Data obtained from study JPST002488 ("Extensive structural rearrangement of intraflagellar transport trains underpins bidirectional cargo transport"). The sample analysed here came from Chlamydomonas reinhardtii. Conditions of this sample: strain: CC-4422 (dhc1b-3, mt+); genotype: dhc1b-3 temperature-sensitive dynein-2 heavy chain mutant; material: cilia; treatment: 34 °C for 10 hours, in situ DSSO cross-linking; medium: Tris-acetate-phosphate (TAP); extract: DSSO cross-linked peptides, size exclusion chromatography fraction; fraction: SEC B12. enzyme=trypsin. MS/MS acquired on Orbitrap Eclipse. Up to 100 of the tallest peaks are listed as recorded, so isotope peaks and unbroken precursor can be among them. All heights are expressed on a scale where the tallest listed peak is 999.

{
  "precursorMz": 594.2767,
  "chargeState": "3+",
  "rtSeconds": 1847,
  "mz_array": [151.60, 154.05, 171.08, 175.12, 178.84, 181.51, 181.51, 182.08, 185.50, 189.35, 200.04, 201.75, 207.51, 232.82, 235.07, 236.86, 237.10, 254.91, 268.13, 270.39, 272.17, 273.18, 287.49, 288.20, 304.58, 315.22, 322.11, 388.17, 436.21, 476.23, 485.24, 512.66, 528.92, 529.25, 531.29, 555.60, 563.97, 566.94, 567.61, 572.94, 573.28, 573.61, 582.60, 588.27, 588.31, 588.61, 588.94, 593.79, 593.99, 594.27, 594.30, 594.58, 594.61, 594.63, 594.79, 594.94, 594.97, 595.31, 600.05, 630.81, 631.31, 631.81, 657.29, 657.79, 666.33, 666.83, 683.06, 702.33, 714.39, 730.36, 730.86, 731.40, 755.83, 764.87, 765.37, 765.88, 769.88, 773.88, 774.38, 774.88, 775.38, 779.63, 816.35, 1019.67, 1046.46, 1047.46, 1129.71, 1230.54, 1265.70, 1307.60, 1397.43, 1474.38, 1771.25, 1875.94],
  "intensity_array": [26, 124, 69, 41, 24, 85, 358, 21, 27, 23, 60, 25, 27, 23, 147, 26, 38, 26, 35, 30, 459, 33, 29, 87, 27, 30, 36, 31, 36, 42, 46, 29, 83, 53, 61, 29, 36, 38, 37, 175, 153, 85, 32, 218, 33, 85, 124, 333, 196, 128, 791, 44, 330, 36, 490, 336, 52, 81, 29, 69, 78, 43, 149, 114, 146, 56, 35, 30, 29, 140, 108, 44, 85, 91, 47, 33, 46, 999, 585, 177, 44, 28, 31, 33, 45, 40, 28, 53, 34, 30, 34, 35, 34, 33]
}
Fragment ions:
m/z 171.08: b2-64
m/z 175.12: y1
m/z 235.07: b2
m/z 288.20: y2
m/z 322.11: b3
m/z 531.29: y4
m/z 572.94: precursor-64^3
m/z 573.28: precursor-64^3 M+1
m/z 573.61: precursor-64^3 M+2
m/z 588.27: precursor-18^3
m/z 588.61: precursor-18^3 M+1
m/z 588.94: precursor-18^3 M+2
m/z 594.27: precursor^3
m/z 630.81: y10^2
m/z 631.31: y10^2 M+1
m/z 631.81: y10^2 M+2
m/z 666.33: y11^2
m/z 666.83: y11^2 M+1
m/z 730.36: y12^2
m/z 730.86: y12^2 M+1
m/z 731.40: y6
m/z 764.87: y13-18^2
m/z 765.37: y13-18^2 M+1
m/z 765.88: y13-18^2 M+2
m/z 773.88: y13^2
m/z 774.38: y13^2 M+1
m/z 774.88: y13^2 M+2
m/z 775.38: y13^2 M+3
Best hit: SM(+15.99)SQAEREDSINEIR
Conf.: 0.99
Other contenders: n/a
Modified residues: oxidation on M2 | Error: +1.4 ppm | Matched intensity: 41% | Bond coverage: 8 of 14 | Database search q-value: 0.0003 | Protein's organism: Chlamydomonas reinhardtii | Neutral mass: 1779.808 Da | Order not shown by the fragments: S1-M2, E6-D9, S10-I11, N12-E13